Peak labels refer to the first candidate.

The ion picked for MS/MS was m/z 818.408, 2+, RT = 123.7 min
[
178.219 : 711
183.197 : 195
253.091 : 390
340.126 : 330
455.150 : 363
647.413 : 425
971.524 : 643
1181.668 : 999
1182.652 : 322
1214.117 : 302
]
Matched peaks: 253.091: int HD | 340.126: b3 | 455.150: b4 | 971.524: y8 | 1181.668: y10
Match: DSHDPLPSWAELLR - low

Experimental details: In terms of species, the sample is from Homo sapiens. Conditions of this sample: material: retinal pigment epithelium, organelle-enriched fraction; clinical group: early AMD (Minnesota Grading System stage 2). The proteins were cleaved with trypsin. The instrument used was Orbitrap Fusion Lumos.